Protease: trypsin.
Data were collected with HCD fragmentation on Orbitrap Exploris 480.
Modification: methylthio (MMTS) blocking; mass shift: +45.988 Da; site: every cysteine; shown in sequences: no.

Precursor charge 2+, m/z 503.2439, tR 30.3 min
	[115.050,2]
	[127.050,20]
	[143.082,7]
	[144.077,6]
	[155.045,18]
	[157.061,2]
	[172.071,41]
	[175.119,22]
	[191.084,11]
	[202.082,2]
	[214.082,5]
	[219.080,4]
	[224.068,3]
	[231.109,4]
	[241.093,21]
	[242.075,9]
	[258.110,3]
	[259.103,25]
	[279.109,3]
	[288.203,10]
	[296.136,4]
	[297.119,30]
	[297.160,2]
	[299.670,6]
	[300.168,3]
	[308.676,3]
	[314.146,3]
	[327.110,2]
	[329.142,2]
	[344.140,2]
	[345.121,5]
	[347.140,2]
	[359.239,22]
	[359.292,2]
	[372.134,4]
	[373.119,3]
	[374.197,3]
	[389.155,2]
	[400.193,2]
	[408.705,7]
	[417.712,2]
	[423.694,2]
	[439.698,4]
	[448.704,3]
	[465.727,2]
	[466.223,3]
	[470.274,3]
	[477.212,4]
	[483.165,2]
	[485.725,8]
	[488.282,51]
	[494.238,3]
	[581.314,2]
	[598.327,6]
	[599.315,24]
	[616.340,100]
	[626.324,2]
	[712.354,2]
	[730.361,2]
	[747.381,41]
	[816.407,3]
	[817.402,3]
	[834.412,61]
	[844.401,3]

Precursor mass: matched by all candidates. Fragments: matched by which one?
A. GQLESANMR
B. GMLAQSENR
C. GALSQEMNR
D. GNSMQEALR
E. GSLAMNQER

D fits best. b and y ions with a match: 1 for A, 2 for B, 1 for C, 12 for D and 1 for E.

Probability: 0.99
Annotation:
| m/z | ion |
|---|---|
| 144.077 | a2 |
| 155.045 | b2-NH3 |
| 172.071 | b2 |
| 175.119 | y1 |
| 191.084 | int(SM-CO) |
| 202.082 | int(NS) |
| 219.080 | int(SM) |
| 231.109 | a3 |
| 241.093 | b3-H2O |
| 242.075 | b3-NH3 |
| 258.110 | int(QE) |
| 259.103 | b3 |
| 288.203 | y2 |
| 299.670 | y5-H2O^2+ |
| 308.676 | y5^2+ |
| 347.140 | int(SMQ) |
| 359.239 | y3 |
| 372.134 | b4-H2O |
| 373.119 | b4-NH3 |
| 374.197 | y6^2+ |
| 408.705 | y7-H2O^2+ |
| 417.712 | y7^2+ |
| 465.727 | y8-H2O^2+ |
| 466.223 | y8-NH3^2+ |
| 470.274 | y4-H2O |
| 488.282 | y4 |
| 494.238 | p-H2O^2+ |
| 598.327 | y5-H2O |
| 599.315 | y5-NH3 |
| 616.340 | y5 |
| 730.361 | y6-NH3 |
| 747.381 | y6 |
| 816.407 | y7-H2O |
| 834.412 | y7 |